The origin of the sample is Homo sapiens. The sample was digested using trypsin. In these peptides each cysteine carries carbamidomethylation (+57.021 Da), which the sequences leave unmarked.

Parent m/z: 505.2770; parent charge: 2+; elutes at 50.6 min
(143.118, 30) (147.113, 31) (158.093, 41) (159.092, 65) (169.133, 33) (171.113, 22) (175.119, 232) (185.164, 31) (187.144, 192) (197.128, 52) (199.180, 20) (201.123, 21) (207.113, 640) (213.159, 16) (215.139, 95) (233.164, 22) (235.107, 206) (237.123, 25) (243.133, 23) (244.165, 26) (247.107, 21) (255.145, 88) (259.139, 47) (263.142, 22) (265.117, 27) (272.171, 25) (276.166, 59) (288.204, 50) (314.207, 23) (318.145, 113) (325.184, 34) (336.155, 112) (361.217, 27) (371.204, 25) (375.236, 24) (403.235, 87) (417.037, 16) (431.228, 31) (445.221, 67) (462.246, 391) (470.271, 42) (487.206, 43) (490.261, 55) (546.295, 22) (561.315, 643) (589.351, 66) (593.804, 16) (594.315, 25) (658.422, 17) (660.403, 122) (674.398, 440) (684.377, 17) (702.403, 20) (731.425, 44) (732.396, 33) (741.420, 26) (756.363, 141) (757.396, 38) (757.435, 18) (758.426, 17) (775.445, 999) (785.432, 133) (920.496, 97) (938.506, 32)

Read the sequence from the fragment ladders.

Precursor m/z 505.2770 at 2+ works out to 1008.539 Da neutral mass.

Stepping through the y ions from the C-terminus, beginning from water plus a proton (19.018):
y1 175.119: +156.101 = R
y2 276.166: +101.047 = T
y3 462.246: +186.080 = W
y4 561.315: +99.069 = V
y5 674.398: +113.083 = L/I
y6 775.445: +101.047 = T
y7 938.506: +163.061 = Y
MH+ minus the last y ion: 71.04 = A

From a start of one proton (1.007), the b ions read from the N-terminal end:
b2 235.107: +234.100 = a gap that may be A + Y, or F + S, or H + P (this step gives no order)
b3 336.155: +101.048 = T

The matched sequence, AYTLVWTR, has a theoretical mass of 1008.539 Da. The masses do not tell L from I, so that choice is not read from the ladders.

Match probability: 99%
Peak annotations:
775.445,y6
561.315,y4
207.113,a2
674.398,y5
462.246,y3
175.119,y1
235.107,b2
187.144,internal-TL-CO
318.145,b3-H2O
336.155,b3
920.496,y7-H2O
215.139,internal-TL
445.221,y3-NH3
159.092,imm W
276.166,y2
197.128,internal-TL-H2O
259.139,y2-NH3
158.093,y1-NH3
938.506,y7
431.228,b4-H2O
185.164,internal-LV-CO
265.117,internal-YT
237.123,internal-YT-CO
314.207,internal-TLV
247.107,internal-YT-H2O
757.435,y6-H2O
758.426,y6-NH3
213.159,internal-LV